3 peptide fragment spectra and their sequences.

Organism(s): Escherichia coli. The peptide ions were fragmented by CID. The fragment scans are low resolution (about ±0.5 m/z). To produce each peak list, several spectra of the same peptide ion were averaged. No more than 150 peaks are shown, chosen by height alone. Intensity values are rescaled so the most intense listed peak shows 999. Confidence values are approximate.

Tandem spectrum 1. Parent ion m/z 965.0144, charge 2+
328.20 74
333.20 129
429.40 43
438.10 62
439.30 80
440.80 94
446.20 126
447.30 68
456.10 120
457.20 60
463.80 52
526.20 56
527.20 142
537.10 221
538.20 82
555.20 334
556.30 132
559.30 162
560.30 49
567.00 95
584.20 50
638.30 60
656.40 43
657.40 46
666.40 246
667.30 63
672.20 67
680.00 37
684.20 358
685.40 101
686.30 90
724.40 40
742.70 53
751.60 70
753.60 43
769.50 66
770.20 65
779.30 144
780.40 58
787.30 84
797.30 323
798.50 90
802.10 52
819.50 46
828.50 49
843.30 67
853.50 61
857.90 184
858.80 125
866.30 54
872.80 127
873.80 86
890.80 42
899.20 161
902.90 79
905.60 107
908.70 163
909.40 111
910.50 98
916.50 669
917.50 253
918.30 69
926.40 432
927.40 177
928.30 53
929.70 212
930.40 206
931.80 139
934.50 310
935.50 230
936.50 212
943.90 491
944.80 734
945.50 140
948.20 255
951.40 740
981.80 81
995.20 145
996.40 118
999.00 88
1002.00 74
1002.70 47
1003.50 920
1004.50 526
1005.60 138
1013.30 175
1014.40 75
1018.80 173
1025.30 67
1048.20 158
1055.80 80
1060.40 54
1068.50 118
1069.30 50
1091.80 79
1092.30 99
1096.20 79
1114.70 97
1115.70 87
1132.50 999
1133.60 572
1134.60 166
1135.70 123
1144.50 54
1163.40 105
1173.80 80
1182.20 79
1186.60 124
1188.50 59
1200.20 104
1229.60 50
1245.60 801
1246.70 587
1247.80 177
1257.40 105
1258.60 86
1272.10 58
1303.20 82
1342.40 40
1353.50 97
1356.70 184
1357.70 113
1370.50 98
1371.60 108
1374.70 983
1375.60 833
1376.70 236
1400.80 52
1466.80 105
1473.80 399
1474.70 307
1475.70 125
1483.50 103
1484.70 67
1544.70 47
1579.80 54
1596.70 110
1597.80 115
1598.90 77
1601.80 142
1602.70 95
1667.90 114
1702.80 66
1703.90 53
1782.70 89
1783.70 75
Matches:
1) PETGAVELESPFILLADK (prob. 0.99)
Calculated monoisotopic mass: 1928.0143 Da | Explained intensity: 53% | Bond coverage: 16 of 17 | Source protein: Chaperonin GroEL (groEL, P0A6F5)
Interpreted peaks:
ion	m/z
y3	333.20
y4	446.20
y5	559.30
y7	819.50
y8	916.50
y9	1003.50
y10	1132.50
y10^2	567.00
y11	1245.60
y12	1374.70
y13	1473.80
y14	1544.70
y15	1601.80
y16	1702.80
b3	328.20
b5	456.10
b6	555.20
b7	684.20
b8	797.30
b9	926.40
b10	1013.30
b12	1257.40
b13	1370.50
b15	1596.70
b16	1667.90
b17	1782.70
y12-18	1356.70
b5-18	438.10
b6-18	537.10
b8-18	779.30
a6	527.20
a7	656.40
a12	1229.60
b6-18 13C	538.20
b6 13C	556.30
y5 13C	560.30
b8-18 13C	780.40
y8 13C	917.50
b9 13C	927.40
y9 13C	1004.50
b10 13C	1014.40
y10 13C	1133.60
y11 13C	1246.70
b12 13C	1258.60
y12 13C	1375.60
y13 13C	1474.70
b15 13C	1597.80
y15 13C	1602.70
y16 13C	1703.90
b17 13C	1783.70

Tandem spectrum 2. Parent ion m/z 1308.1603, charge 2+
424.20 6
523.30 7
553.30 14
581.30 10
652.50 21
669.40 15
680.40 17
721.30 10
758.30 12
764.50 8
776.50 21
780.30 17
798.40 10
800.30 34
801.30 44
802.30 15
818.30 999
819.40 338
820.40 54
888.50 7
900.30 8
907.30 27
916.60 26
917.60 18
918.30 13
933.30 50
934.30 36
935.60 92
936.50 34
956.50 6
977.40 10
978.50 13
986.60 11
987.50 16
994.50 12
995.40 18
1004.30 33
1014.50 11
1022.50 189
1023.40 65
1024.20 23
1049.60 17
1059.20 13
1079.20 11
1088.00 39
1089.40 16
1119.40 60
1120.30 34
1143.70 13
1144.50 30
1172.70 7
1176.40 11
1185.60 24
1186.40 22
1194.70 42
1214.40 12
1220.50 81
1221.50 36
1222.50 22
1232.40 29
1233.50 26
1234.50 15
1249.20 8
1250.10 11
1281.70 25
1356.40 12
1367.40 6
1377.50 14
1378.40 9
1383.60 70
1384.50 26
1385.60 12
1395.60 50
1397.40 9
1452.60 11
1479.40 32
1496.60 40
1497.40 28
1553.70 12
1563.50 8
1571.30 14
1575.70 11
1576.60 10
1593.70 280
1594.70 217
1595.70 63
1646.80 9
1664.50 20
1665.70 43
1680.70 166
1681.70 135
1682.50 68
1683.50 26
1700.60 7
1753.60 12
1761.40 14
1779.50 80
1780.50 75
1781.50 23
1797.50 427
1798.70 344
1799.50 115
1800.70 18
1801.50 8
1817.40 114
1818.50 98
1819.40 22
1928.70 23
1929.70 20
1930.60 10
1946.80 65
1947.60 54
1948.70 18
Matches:
1) VQTLGAVEHSPLYTSVDPLQSMSR (prob. 0.99)
Calculated monoisotopic mass: 2614.3061 Da | Explained intensity: 52% | Bond coverage: 8 of 23 | Source protein: Metalloprotease TldD (tldD, P0AGG8)
Interpreted peaks:
ion	m/z
y7	818.30
y8	933.30
y11	1220.50
y12	1383.60
y14	1593.70
y15	1680.70
y17	1946.80
y22^2	1194.70
b10	1022.50
b12	1232.40
b13	1395.60
y7-18	800.30
y7-17	801.30
y17-18	1928.70
b10-18	1004.30
b16-17	1665.70
a9	907.30
y7-17 13C	802.30
y7 13C	819.40
y8 13C	934.30
y11 13C	1221.50
b12 13C	1233.50
y12 13C	1384.50
y14 13C	1594.70
y15 13C	1681.70

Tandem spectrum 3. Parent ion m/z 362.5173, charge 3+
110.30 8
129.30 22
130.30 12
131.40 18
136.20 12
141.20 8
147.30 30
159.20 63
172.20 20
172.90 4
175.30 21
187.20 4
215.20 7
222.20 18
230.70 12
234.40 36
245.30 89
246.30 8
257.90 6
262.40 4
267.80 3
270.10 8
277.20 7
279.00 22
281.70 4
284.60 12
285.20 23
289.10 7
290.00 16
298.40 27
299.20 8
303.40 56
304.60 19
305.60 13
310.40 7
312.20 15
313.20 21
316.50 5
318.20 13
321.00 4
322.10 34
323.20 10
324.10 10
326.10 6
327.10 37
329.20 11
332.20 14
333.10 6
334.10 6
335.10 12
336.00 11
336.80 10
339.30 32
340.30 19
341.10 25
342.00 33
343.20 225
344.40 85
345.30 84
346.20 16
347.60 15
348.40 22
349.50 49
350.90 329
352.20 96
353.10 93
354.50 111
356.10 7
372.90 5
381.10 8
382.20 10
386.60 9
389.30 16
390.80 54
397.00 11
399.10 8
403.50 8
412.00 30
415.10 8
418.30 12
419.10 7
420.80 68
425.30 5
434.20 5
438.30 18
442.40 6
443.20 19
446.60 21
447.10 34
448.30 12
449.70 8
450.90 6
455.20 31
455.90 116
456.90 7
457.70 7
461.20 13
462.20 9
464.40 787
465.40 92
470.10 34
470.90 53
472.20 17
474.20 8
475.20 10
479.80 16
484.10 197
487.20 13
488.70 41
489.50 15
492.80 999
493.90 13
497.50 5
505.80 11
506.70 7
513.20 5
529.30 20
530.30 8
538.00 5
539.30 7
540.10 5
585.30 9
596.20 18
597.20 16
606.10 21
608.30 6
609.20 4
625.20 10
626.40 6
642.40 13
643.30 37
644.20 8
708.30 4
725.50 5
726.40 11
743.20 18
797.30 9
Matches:
1) TGFHNGEPVK (prob. 0.99)
Calculated monoisotopic mass: 1084.5302 Da | Explained intensity: 48% | Bond coverage: 7 of 9 | Source protein: Ribosomal protein uS12 methylthiotransferase RimO (rimO, P0AEI4)
Interpreted peaks:
ion	m/z
y3	343.20
y6	643.30
y6^2	322.10
y7^2	390.80
y8^2	464.40
y9^2	492.80
b2	159.20
b8^2	420.80
b9^2	470.10
y9-18^2 or y9-17^2	484.10
y6 13C	644.20